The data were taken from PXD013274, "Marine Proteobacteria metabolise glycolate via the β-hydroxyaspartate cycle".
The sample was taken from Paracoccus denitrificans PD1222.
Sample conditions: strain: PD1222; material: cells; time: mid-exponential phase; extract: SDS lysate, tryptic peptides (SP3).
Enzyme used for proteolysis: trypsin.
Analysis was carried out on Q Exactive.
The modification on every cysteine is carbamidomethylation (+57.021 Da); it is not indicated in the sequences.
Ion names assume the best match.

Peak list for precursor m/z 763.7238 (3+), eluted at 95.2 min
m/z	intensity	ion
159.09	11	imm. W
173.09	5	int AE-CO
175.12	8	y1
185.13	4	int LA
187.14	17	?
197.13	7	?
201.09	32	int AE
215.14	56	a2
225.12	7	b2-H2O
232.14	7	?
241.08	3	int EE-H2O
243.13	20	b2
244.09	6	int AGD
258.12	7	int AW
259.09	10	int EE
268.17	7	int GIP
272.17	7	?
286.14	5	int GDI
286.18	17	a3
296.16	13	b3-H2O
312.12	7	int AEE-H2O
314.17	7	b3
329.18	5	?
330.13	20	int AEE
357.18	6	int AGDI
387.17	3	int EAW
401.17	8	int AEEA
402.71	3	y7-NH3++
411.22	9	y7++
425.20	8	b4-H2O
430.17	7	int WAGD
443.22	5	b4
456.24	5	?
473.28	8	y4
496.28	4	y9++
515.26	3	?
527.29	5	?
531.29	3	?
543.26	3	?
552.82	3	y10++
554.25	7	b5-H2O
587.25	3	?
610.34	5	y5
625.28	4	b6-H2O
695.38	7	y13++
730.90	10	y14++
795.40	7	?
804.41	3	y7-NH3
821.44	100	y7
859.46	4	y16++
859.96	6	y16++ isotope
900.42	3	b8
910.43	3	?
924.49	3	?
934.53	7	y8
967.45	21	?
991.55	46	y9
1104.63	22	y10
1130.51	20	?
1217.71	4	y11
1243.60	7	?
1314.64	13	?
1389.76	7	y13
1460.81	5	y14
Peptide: ELAEEAWAGDIIGIPNHGQLR
Reliability: 99%
Elemental formula: C101H157N29O32; Monoisotopic mass: 2288.1549 Da; Precursor mass error: -2.3 ppm; Intensity explained: 80%; Bonds covered: 14 of 20; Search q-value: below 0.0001; Protein match: Peptide chain release factor 3 (prfC, A1B0I9); Location: 355-375; Species: Paracoccus denitrificans; Order taken from the database: E1-L2, A6-W7, G9-D10, P15-N16, G18-L20